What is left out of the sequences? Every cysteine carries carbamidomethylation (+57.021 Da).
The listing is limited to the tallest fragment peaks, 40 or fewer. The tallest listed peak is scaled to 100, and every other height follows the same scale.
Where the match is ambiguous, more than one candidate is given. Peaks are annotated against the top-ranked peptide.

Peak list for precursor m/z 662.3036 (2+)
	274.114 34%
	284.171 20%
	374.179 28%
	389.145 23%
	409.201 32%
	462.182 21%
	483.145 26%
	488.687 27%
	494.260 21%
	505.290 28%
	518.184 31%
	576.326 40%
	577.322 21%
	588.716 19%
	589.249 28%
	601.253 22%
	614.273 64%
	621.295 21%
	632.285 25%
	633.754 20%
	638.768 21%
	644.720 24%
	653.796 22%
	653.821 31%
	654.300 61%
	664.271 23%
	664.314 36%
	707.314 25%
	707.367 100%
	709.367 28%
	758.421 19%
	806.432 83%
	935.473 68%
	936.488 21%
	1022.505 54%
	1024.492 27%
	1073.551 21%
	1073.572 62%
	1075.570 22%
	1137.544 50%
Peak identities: y5 = 505.290 | y6 +A = 576.326 | y7 +M = 707.367 | y8 +V = 806.432 | y9 +E = 935.473 | y10 +S = 1022.505 | y11 +D = 1137.544 | b3 +WDS = 389.145 | b4 +E = 518.184 | a2 = 274.114 | precursor-17^2 = 653.796
Peptide: WDSEVMASTAVK
Estimated probability: 0.90
Modifications: none; Monoisotopic mass: 1322.6177 Da; Explained intensity: 39%; Backbone bonds with an ion: 7 of 11; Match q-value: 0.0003

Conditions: Sample details: organism: Macaca fascicularis; material: sperm. The protease used was trypsin. The instrument was timsTOF Pro.